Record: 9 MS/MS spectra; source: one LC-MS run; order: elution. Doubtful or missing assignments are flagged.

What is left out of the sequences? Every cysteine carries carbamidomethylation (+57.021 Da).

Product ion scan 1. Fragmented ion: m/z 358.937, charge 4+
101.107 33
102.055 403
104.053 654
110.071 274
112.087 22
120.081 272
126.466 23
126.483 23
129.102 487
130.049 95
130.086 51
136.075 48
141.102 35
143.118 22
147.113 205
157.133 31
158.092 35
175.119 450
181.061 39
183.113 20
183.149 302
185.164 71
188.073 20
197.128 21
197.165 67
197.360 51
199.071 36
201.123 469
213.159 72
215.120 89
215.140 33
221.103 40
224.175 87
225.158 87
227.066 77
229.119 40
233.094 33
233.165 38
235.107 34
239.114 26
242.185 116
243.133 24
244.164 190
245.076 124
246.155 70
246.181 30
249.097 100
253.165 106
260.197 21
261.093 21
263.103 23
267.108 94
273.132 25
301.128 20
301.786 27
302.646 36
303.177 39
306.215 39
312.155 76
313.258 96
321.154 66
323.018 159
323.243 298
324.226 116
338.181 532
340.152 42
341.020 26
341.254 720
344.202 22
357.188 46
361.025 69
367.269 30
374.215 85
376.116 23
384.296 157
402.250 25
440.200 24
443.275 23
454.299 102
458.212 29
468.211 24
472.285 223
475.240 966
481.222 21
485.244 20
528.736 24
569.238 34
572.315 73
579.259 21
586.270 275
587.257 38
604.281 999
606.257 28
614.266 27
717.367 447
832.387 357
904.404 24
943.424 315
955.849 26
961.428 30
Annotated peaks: y1 +R = 175.119; y2 +Y = 338.181; y3 +H = 475.240; y4 +E = 604.281; y4(2+) = 302.646; y5 +I = 717.367; y6 +D = 832.387; y7 +E = 961.428; y7(2+) = 481.222; y7(3+) = 321.154; b2 +KL = 242.185; b3 +V = 341.254; y1-NH3 = 158.092; y3-NH3 = 458.212; y4-H2O = 586.270; y4-NH3 = 587.257; y7-H2O = 943.424; b2-H2O = 224.175; b2-NH3 = 225.158; b3-H2O = 323.243; b3-NH3 = 324.226; a1 = 101.107; a3 = 313.258; int LV-CO = 185.164; int DI-CO = 201.123; int LV = 213.159; int IE-CO = 215.140; int ED-H2O = 227.066; int DI = 229.119; int EH-CO = 239.114; int IE = 243.133; int ED = 245.076; int EH-H2O = 249.097; int EH = 267.108; int HY-CO = 273.132; int HY = 301.128; int LVM = 344.202; int MED = 376.116; imm. E = 102.055; imm. M = 104.053; imm. H = 110.071; imm. R-NH3 = 112.087; imm. Y = 136.075
Candidate sequences:
1) KLVMEDIEHYR [99%]
Mods: none
Chemical formula: C63H101N17O19S
Theoretical neutral mass: 1431.7180 Da
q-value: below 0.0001
From protein: Septin-type G domain-containing protein (SMACR_06002, A0A8S8ZEW2)
Precursor neutral mass: 1431.719 Da

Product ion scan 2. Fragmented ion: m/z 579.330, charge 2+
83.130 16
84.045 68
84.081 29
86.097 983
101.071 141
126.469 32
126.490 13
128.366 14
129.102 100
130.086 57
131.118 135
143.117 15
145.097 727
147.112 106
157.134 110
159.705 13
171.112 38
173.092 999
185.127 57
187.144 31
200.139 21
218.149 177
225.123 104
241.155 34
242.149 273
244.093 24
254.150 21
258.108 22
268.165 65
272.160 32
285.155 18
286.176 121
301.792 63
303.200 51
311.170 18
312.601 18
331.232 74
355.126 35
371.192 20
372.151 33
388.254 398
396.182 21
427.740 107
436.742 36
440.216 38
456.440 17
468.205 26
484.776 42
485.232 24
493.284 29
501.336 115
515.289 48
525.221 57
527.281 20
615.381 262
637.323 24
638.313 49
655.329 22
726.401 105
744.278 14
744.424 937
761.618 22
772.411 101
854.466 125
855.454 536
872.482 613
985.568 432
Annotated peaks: y1 +K = 147.112; y2 +A = 218.149; y3 +L = 331.232; y4 +G = 388.254; y5 +I = 501.336; y6 +N = 615.381; y7 +E = 744.424; y8 +Q = 872.482; y8(2+) = 436.742; y9 +L = 985.568; y9(2+) = 493.284; b2 +TA = 173.092; b3 +L = 286.176; y1-H2O = 129.102; y1-NH3 = 130.086; y2-H2O = 200.139; y8-H2O = 854.466; y8-NH3 = 855.454; y8-H2O(2+) = 427.740; y9-NH3(2+) = 484.776; b3-H2O = 268.165; a2 = 145.097; int IG-CO = 143.117; int AL-CO = 157.134; int IG = 171.112; int AL = 185.127; int LQ = 242.149; int EN = 244.093; int QE = 258.108; int NIG = 285.155; int LQE = 371.192; int QEN = 372.151; int LQEN = 485.232; imm. E-H2O = 84.045; imm. K-NH3 = 84.081; imm. L/I = 86.097; imm. Q = 101.071
Candidate sequences:
1) TALQENIGLAK [99%]
Mods: none
Chemical formula: C50H88N14O17
Theoretical neutral mass: 1156.6452 Da
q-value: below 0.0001
From protein: Dihydroxyacetone kinase (SMACR_07350, A0A8S8ZQ04)
Precursor neutral mass: 1156.645 Da

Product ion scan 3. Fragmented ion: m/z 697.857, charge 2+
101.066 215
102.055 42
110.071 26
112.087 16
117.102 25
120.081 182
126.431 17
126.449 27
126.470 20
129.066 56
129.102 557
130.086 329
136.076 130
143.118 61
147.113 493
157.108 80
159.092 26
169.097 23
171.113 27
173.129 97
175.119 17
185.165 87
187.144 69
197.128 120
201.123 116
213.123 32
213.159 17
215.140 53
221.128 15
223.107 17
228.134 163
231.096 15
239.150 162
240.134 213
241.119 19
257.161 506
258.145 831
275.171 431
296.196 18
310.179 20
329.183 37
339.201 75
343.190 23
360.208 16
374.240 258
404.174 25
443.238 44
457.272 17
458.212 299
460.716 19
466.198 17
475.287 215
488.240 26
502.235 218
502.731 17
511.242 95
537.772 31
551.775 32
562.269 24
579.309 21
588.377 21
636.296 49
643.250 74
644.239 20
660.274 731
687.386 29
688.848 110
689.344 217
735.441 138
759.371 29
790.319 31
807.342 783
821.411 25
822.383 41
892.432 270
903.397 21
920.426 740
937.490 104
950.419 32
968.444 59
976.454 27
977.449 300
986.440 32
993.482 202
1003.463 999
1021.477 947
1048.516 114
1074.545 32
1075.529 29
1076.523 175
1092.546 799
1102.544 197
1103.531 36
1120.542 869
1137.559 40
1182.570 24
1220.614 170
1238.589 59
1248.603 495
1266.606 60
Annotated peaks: y1 +K = 147.113; y2 +Q = 275.171; y3 +V = 374.240; y4 +T = 475.287; y5 +L = 588.377; y6 +F = 735.441; y8 +SD = 937.490; b2 +RW = 343.190; b3 +D = 458.212; b5 +SD = 660.274; b6 +F = 807.342; b6(2+) = 404.174; b7 +L = 920.426; b7(2+) = 460.716; b8 +T = 1021.477; b8(2+) = 511.242; b9 +V = 1120.542; b10 +Q = 1248.603; y1-H2O = 129.102; y1-NH3 = 130.086; y2-H2O = 257.161; y2-NH3 = 258.145; y4-H2O = 457.272; b5-NH3 = 643.250; b6-NH3 = 790.319; b7-NH3 = 903.397; b8-H2O = 1003.463; b8-H2O(2+) = 502.235; b8-NH3(2+) = 502.731; b9-H2O(2+) = 551.775; a7 = 892.432; a8 = 993.482; a9 = 1092.546; a10 = 1220.614; p-H2O(2+) = 688.848; p-NH3(2+) = 689.344; int TV-CO = 173.129; int LT-CO = 187.144; int LT-H2O = 197.128; int TV = 201.123; int LT = 215.140; int VQ = 228.134; int TVQ = 329.183; imm. R-NH3 = 112.087; imm. F = 120.081; imm. W = 159.092
Candidate sequences:
1) RWDSDFLTVQK [99%]
Mods: none
Chemical formula: C63H95N17O19
Theoretical neutral mass: 1393.6990 Da
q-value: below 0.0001
From protein: Oxidoreductase (SMACR_07984, A0A8S8ZMN3)
Precursor neutral mass: 1393.699 Da

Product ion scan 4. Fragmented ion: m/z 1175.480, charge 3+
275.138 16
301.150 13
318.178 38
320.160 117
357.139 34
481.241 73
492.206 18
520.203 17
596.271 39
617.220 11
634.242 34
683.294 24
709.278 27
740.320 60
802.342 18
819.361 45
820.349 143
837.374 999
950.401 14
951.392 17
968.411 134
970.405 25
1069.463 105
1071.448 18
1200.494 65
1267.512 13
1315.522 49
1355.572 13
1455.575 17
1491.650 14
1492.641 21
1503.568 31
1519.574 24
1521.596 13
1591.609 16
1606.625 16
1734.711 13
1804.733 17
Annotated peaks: y3 +NGK = 318.178; y4 +Y = 481.241; y5 +D = 596.271; y6 +S = 683.294; y7 +G = 740.320; y8 +P = 837.374; y9 +M = 968.411; y10 +T = 1069.463; y11 +M = 1200.494; y12 +D = 1315.522; y14 +GM(ox) = 1519.574; y15 +S = 1606.625; b3 +GYV = 320.160; b13 = 1491.650; y3-NH3 = 301.150; y8-H2O = 819.361; y8-NH3 = 820.349; y9-H2O = 950.401; y9-NH3 = 951.392; int PGSD = 357.139; int PGSDY = 520.203; int PGSDYN = 634.242
Candidate sequences:
1) GYVMSDWNAQHTTNGAANSGM(ox)DMTMPGSDYNGK [80%]
2) GYVM(ox)SDWNAQHTTNGAANSGMDMTMPGSDYNGK [5%]
From protein: Beta-glucosidase cel3A (SMACR_05638, A0A8S8ZIP8)
Precursor neutral mass: 3523.418 Da

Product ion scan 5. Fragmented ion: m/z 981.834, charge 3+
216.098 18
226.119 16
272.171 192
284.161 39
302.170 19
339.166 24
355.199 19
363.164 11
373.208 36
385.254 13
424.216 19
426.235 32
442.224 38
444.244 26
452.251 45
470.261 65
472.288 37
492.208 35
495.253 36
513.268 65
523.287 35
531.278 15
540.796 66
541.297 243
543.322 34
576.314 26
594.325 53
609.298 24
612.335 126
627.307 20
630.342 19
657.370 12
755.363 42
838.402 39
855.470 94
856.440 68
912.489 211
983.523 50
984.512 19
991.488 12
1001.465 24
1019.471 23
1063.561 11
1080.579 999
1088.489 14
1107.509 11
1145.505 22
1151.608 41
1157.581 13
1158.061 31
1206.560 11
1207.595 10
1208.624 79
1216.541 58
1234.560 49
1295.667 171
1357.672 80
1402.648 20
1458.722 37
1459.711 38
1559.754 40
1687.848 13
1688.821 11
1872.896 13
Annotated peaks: y2 +PR = 272.171; y3 +I = 385.254; y4 +S = 472.288; y5 +A = 543.322; y6 +N = 657.370; y8 +PT = 855.470; y9 +G = 912.489; y10 +A = 983.523; y11 +P = 1080.579; y11(2+) = 540.796; y12 +A = 1151.608; y12(2+) = 576.314; y13 +G = 1208.624; y14 +S = 1295.667; y15 +Y = 1458.722; y16 +T = 1559.754; y17 +Q = 1687.848; y19 +GQ = 1872.896; y24(2+) = 1157.581; b3 +STL = 302.170; b4 +A = 373.208; b5 +A = 444.244; b6 +S = 531.278; b7 +V = 630.342; y11-NH3 = 1063.561; b3-H2O = 284.161; b4-H2O = 355.199; b5-H2O = 426.235; b6-H2O = 513.268; b7-H2O = 612.335; int TN = 216.098; int GAP = 226.119; int PAGPT = 424.216
Candidate sequences:
1) STLAASVPTGSVGQQTYSGAPAGPTNASIPR [99%]
Mods: none
Chemical formula: C125H203N37O45
Theoretical neutral mass: 2942.4734 Da
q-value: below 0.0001
From protein: Fork-head domain-containing protein (SMACR_04048, A0A8S8ZVT6)
Precursor neutral mass: 2942.480 Da

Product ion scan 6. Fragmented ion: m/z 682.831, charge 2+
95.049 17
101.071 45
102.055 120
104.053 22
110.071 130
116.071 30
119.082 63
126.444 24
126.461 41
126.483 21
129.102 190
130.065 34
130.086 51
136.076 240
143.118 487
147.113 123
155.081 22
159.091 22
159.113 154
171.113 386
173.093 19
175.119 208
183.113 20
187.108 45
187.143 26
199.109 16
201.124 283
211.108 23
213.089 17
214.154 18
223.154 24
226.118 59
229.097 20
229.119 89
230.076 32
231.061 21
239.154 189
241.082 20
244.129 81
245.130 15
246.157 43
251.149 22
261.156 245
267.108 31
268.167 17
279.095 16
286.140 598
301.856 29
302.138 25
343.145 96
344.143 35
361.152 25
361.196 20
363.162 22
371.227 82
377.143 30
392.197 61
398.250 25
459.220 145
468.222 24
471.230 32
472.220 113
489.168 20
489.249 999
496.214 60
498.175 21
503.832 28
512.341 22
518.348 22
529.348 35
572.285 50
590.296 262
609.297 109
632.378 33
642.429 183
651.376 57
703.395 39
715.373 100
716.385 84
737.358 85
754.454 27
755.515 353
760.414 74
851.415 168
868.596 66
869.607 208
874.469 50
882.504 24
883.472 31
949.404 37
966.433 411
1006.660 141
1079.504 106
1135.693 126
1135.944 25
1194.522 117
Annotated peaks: y1 +K = 147.113; y2 +N = 261.156; y3 +M = 392.197; y4 +P = 489.249; y5 +T = 590.296; y6 +F = 737.358; y7 +N = 851.415; y8 +D = 966.433; b2 +GL = 171.113; b3 +D = 286.140; y1-H2O = 129.102; y1-NH3 = 130.086; y2-NH3 = 244.129; y4-NH3 = 472.220; y5-H2O = 572.285; y8-NH3 = 949.404; a2 = 143.118; int TP = 199.109; int LD-CO = 201.124; int LD = 229.119; int DN = 230.076; int PMN = 343.145; int DID = 344.143; int DNF = 377.143; imm. M = 104.053
Candidate sequences:
1) GLDIDNFTPMNK [99%]
Mods: none
Chemical formula: C59H93N15O20S
Theoretical neutral mass: 1363.6442 Da
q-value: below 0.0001
From protein: Protein kinase domain-containing protein (SMACR_04408, A0A8S8ZN98)
Precursor neutral mass: 1363.647 Da

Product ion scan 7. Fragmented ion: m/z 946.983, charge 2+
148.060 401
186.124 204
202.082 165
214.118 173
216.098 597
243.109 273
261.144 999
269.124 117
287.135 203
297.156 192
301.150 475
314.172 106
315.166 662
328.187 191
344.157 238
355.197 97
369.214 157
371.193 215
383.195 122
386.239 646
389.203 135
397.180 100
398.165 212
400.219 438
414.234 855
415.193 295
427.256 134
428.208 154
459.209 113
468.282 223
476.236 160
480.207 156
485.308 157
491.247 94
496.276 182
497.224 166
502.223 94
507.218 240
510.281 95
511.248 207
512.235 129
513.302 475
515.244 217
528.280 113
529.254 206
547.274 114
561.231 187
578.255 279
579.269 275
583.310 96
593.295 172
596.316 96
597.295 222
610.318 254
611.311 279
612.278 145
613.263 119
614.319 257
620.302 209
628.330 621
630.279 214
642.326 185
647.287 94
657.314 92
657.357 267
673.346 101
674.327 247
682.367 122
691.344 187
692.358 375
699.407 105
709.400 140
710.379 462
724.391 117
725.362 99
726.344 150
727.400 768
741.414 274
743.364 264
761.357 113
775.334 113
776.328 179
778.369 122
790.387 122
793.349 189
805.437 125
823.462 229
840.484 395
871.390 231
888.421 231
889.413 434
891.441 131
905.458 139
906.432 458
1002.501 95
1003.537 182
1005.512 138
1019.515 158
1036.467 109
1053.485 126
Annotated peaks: y1 +E = 148.060; y2 +L = 261.144; y3 +Q = 389.203; y4 +S = 476.236; y5 +A = 547.274; y9 = 1053.485; b3 +LSN = 315.166; b4 +V = 414.234; b5 +V = 513.302; b6 +D = 628.330; b7 +V = 727.400; b8 +L = 840.484; b9 +Y = 1003.537; y3-H2O = 371.193; y4-NH3 = 459.209; y6-H2O = 657.314; y9-NH3 = 1036.467; b3-H2O = 297.156; b5-NH3 = 496.276; b6-H2O = 610.318; b7-NH3 = 710.379; b8-NH3 = 823.462; a4 = 386.239; a5 = 485.308; a7 = 699.407; int QAS-H2O = 269.124; int QAS = 287.135; int SNV = 301.150; int VVD = 314.172; int DVL = 328.187; int TNQ = 344.157; int SNVV = 400.219; int TNQA = 415.193; int VDVL = 427.256; int DVLY = 491.247; int YTNQ = 507.218
Candidate sequences:
1) LSNVVDVLYTNQASQLE [99%]
Mods: none
Chemical formula: C82H133N21O30
Theoretical neutral mass: 1891.9527 Da
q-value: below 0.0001
From protein: PCI domain-containing protein (SMACR_02340, A0A8S8ZYV4)
Precursor neutral mass: 1891.951 Da

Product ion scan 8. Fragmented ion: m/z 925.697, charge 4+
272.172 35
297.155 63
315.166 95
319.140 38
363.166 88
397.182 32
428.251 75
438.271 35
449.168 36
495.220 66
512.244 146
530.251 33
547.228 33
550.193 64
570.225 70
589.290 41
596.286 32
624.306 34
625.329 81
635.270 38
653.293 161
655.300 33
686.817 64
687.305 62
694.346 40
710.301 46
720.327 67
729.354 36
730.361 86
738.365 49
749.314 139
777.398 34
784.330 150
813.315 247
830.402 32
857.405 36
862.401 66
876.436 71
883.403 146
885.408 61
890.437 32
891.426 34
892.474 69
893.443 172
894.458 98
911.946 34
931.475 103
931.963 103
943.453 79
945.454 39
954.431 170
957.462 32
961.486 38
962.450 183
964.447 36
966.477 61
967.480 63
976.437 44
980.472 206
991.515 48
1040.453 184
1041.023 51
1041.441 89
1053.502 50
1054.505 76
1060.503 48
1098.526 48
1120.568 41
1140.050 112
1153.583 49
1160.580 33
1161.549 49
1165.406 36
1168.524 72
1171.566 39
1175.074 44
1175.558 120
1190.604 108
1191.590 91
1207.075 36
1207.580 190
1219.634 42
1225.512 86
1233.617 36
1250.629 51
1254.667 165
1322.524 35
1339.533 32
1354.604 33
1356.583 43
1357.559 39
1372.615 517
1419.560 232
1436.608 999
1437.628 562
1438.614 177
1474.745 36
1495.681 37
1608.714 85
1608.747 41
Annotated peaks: y4 = 570.225; y6 +NE = 813.315; y8 +NL = 1040.453; y10 +GQ = 1225.512; y12 +PN = 1436.608; b3 +VSQ = 315.166; b4 +L = 428.251; b7 +SSQ = 730.361; b8 +Y = 893.443; b9 +S = 980.472; b11 +PL = 1190.604; b14 +LNG = 1474.745; y5-CH4SO = 635.270; y6-CH4SO = 749.314; y7-CH4SO = 862.401; y8-CH4SO = 976.437; y11-NH3 = 1322.524; y12-CH4SO = 1372.615; y12-NH3 = 1419.560; y12-NH3(2+) = 710.301; b3-H2O = 297.155; b9-H2O = 962.450; b10-NH3 = 1060.503; int NGF = 319.140; int PNGQ = 397.182; int PLLN = 438.271; int PNGQNL = 624.306
Candidate sequences:
1) VSQLSSQYSPLLNGFLGSNGTLPNGQNLNEM(ox)M(ox)EK [90%]
Mods: oxidation on M31 and oxidation on M32
Chemical formula: C157H251N43O56S2
Theoretical neutral mass: 3698.7556 Da
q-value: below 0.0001
From protein: ArsA/GET3 Anion-transporting ATPase-like domain-containing protein (SMACR_06616, A0A8S8ZQ68)
Precursor neutral mass: 3698.759 Da
Further peaks fit a co-eluting peptide: SFQAM(ox)DFAPRPEDVIVAVMGM(ox)TGSGK (3+, m/z 925.10): b3 = 363.166; y7 = 653.293; y8 = 784.330; y9 = 883.403; y10 = 954.431; y11 = 1053.502

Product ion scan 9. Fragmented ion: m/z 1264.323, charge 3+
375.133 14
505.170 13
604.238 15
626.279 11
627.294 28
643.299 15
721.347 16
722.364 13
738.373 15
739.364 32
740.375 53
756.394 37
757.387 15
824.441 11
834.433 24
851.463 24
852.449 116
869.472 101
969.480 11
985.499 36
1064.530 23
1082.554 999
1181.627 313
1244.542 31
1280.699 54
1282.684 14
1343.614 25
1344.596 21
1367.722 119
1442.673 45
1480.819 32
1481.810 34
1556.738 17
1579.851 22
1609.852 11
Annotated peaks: y10 = 985.499; y11 +P = 1082.554; y12 +V = 1181.627; y13 +V = 1280.699; y14 +S = 1367.722; y15 +L = 1480.819; y16 +V = 1579.851; b7 = 643.299; b8 +L = 756.394; b9 +L = 869.472; y11-H2O = 1064.530; b7-NH3 = 626.279; b8-H2O = 738.373; b8-NH3 = 739.364; b9-H2O = 851.463; b9-NH3 = 852.449; int CDV = 375.133; int TQCD = 505.170; int PTDEAL = 627.294; y15 isotope = 1481.810
Candidate sequences:
1) ATNVGAELLPTDEALITQCDVVLSVVPPAQAAATAER [90%]
Mods: only the fixed ones
Chemical formula: C163H272N44O57S
Theoretical neutral mass: 3789.9459 Da
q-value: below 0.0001
From protein: 6-phosphogluconate dehydrogenase C-terminal domain-like protein (SMACR_00365, A0A8S8ZJG6)
Precursor neutral mass: 3789.947 Da

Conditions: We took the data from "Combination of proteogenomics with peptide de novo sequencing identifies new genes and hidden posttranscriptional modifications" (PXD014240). The sample is from Sordaria macrospora. Recorded for this sample: strain: R19027 (wild type); genotype: wild type; genome: PRJNA391581; material: mycelium; time: 7 days; medium: BMM liquid medium; method: trypsin digestion, pH 8. Peptides were produced with trypsin as the protease.